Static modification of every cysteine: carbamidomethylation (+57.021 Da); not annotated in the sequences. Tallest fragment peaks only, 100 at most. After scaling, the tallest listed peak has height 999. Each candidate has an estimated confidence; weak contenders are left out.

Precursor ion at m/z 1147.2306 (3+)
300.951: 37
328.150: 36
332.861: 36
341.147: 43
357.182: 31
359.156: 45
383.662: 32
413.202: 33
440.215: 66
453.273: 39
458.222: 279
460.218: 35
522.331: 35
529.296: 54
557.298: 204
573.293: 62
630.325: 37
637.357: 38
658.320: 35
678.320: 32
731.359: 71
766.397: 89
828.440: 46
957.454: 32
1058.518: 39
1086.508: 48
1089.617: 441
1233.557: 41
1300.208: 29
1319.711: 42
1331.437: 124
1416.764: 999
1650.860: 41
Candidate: VTGAEVPTPYAQGLEEM(ox)SFPTEPLIEDYIVK
Estimated probability: 90%
Modifications: oxidation on M17
Molecular formula: C156H239N33O52S
Calculated monoisotopic mass: 3438.6793 Da
Precursor error: -2.7 ppm
Cleavages seen: 9 of 30
Protein's organism: Verticillium dahliae
Neutral mass: 3438.670 Da
Residues whose order the peaks leave open: V1-E5, P7-M17, S18-F19, T21-E22, P23-I25, Y28-K31
Assigned peaks: 522.331 is y4; 637.357 is y5; 766.397 is y6; 1089.617 is y9; 1319.711 is y11; 1416.764 is y12; 1650.860 is y14; 458.222 is b5; 557.298 is b6; 440.215 is b5-H2O; 529.296 is a6; 328.150 is PTE internal; 359.156 is TGAE internal; 453.273 is EPLI internal; 460.218 is PYAQ internal; 630.325 is PYAQGL internal; 658.320 is PTPYAQ internal; 731.359 is PLIEDY internal

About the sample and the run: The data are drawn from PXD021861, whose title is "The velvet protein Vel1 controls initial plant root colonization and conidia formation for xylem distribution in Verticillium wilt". Material from Verticillium dahliae JR2 was analysed. Sample conditions: strain: JR2; material: mycelium; medium: potato dextrose medium; time: 72 h growth; extract: GFP-Trap affinity pull-down. Cleaved with trypsin. These spectra were measured on Q Exactive HF. Where isotope peaks gave a fragment's charge, it was converted to its singly charged m/z.